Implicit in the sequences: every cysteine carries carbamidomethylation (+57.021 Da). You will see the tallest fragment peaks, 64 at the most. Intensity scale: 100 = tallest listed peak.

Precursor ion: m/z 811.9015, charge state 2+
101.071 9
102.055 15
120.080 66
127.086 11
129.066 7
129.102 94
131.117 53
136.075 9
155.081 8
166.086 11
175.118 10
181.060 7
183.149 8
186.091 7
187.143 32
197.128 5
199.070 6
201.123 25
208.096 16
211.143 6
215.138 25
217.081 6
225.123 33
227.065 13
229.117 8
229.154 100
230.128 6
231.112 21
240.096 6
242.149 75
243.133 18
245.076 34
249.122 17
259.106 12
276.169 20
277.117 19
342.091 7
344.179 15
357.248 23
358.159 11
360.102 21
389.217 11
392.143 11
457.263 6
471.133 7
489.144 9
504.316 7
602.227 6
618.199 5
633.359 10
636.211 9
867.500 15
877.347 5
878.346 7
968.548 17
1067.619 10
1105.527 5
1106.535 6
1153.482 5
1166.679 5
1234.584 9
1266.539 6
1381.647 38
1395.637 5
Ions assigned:
229.154 → y2
242.149 → b2
120.080 → imm(F)
1381.647 → y11
225.123 → b2-NH3
357.248 → y3
360.102 → internal-DED
102.055 → imm(E)
358.159 → internal-EDI
392.143 → internal-FED
389.217 → b3
633.359 → y5
101.071 → imm(Q)
1234.584 → y10
489.144 → internal-EDED
342.091 → internal-DED-H2O
504.316 → y4
211.143 → y2-H2O
1266.539 → b10
1106.535 → y9 13C
1105.527 → y9
877.347 → b7
Possible identities:
- IQFEDEDIEFKPL - 0.99
Formula: C75H111N15O25; Matched intensity: 44%; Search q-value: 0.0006; Source protein: BMA-UNC-112 (bma-unc-112, A0A0K0J7L2); Species: Brugia malayi; Neutral mass: 1621.788 Da

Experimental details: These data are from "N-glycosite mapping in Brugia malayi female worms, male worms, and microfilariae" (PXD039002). The sample is from Brugia malayi. Worm lysis in SDS/DTT, FASP trypsin digestion, optional Fbs1-GYR N-glycopeptide enrichment, PNGase F deglycosylation in 18O water; nanoLC C18 (Aurora 25 cm) 180 min gradient, Q Exactive, top-10 stepped-energy HCD, technical triplicates. Digest: trypsin. Acquisition details: instrument Q Exactive, fragmentation HCD.